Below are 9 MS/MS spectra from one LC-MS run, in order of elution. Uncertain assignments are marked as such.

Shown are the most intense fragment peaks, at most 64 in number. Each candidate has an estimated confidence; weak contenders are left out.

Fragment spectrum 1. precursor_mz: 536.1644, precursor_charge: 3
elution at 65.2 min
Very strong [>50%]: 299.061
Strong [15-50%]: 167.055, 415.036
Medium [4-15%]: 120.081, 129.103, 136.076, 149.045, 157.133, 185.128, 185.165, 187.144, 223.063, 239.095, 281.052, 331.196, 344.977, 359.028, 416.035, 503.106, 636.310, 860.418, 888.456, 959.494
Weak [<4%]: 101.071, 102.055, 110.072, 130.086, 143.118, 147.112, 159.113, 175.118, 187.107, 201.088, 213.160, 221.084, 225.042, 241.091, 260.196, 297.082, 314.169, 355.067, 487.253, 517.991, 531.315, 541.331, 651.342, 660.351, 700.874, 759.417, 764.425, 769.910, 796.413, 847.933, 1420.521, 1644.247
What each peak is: none
Suggested sequence: unassigned

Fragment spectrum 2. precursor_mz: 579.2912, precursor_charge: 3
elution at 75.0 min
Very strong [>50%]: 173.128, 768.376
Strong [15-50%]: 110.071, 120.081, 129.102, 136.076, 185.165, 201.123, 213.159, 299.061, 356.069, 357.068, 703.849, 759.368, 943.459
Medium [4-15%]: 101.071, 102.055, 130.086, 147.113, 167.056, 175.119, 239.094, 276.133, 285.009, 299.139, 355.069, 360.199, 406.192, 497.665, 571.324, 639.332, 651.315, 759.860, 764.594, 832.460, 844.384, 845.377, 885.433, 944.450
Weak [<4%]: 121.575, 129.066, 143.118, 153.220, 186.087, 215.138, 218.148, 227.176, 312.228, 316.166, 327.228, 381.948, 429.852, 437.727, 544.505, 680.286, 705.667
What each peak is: 175.12 (y1+ +R), 360.20 (y3+ +AN), 651.32 (y5+ +YQ), 639.33 (y10++), 703.85 (y11++ +E), 768.38 (y12++ +E), 201.12 (b2+ +SL), 759.37 (y12-H2O++), 759.86 (y12-NH3++), 173.13 (a2+), 186.09 (internal AN), 101.07 (imm Q), 102.06 (imm E), 136.08 (imm Y)
Suggested sequence: SLEELRLEDYQANR
ID confidence: high
Calculated mass: 1734.8537 Da; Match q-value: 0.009

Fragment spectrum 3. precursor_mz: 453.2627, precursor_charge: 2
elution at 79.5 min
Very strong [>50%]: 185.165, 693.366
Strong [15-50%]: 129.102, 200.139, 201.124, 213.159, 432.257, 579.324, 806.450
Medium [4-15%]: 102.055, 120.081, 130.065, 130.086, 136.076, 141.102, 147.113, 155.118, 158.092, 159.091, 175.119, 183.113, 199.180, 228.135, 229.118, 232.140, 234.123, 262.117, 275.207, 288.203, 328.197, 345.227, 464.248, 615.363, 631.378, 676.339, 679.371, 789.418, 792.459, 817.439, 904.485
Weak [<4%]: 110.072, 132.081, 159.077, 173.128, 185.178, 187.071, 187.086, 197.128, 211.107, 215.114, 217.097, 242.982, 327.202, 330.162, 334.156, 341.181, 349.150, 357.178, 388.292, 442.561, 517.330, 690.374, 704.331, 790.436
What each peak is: 175.12 (y1+ +R), 232.14 (y2+ +G), 345.23 (y3+ +L), 432.26 (y4+ +S), 579.32 (y5+ +F), 693.37 (y6+ +N), 806.45 (y7+ +L), 213.16 (b2+ +VL), 327.20 (b3+ +N), 158.09 (y1-NH3+), 215.11 (y2-NH3+), 328.20 (y3-NH3+), 676.34 (y6-NH3+), 789.42 (y7-NH3+), 185.17 (a2+), 173.13 (internal SL-CO), 183.11 (internal SL-H2O), 200.14 (internal LN-CO), 201.12 (internal SL), 228.14 (internal LN), 234.12 (internal NF-CO), 262.12 (internal NF), 349.15 (internal NFS), 120.08 (imm F)
Suggested sequence: VLNFSLGR
ID confidence: high
Calculated mass: 904.5131 Da

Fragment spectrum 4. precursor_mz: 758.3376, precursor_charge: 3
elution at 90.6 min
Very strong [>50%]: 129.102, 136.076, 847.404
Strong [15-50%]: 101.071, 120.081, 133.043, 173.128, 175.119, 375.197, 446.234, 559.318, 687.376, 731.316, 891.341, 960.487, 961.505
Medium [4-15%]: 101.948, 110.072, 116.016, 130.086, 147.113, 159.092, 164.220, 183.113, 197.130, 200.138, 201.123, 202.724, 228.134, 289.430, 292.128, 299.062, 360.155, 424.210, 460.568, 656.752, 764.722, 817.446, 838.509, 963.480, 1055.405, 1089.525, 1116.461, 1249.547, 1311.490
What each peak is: none
Suggested sequence: unidentified

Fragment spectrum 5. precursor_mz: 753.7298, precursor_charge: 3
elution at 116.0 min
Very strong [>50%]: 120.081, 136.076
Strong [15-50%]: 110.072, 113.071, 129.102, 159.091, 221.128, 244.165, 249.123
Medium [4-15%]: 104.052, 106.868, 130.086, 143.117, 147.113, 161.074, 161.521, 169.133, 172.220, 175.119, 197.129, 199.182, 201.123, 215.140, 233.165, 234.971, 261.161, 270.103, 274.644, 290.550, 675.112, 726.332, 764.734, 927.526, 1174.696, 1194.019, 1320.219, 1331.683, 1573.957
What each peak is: none
Suggested sequence: no reliable match

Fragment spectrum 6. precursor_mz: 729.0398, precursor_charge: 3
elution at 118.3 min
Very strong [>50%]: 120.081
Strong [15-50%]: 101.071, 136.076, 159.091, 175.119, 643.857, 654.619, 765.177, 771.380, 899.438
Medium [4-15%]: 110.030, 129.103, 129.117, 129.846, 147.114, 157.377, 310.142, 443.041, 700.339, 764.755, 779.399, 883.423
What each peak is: none
Suggested sequence: unassigned

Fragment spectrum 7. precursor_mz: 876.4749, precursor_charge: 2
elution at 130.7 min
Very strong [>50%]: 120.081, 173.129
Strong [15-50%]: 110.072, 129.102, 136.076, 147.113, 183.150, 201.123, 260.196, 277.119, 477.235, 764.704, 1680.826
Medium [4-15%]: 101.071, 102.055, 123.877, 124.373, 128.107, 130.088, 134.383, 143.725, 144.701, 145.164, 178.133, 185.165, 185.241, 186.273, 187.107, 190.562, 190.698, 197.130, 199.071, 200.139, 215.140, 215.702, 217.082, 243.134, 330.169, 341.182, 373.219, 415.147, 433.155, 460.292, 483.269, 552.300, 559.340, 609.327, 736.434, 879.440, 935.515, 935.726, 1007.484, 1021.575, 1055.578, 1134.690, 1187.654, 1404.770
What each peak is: 147.11 (y1+ +K), 260.20 (y2+ +L), 552.30 (y4+ +YE), 736.43 (y6+ +AI), 1404.77 (y12+), 201.12 (b2+ +SL), 477.24 (b4+ +FE), 129.10 (y1-H2O+), 130.09 (y1-NH3+), 1187.65 (y10-NH3+), 173.13 (a2+), 215.14 (internal EL-CO), 243.13 (internal EL), 277.12 (internal FE), 101.07 (imm Q), 102.06 (imm E), 120.08 (imm F), 136.08 (imm Y)
Suggested sequence: SLFEAQNILAIYELK
ID confidence: moderate

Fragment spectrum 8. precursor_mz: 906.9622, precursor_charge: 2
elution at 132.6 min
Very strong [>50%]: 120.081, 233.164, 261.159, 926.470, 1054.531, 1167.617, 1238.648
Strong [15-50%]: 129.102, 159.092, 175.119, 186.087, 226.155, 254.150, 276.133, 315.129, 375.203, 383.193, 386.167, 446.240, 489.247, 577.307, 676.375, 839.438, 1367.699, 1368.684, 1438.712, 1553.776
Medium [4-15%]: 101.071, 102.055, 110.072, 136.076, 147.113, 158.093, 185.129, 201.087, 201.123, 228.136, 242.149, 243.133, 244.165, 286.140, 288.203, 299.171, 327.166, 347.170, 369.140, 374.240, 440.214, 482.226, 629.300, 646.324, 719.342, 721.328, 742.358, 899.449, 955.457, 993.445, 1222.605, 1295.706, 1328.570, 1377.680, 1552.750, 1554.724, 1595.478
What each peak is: none
Suggested sequence: no reliable match

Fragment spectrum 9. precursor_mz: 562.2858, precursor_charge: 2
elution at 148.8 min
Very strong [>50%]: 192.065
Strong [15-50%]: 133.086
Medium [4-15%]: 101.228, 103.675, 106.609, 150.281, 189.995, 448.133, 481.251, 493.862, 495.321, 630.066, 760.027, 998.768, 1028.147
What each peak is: 481.25 (b4+)
Suggested sequence: MLHVDPQQR
ID confidence: low

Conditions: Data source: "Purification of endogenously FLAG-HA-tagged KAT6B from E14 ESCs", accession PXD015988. The material is from Mus musculus. Proteolytic enzyme: trypsin. Fragmentation: HCD; instrument: Orbitrap Fusion Lumos.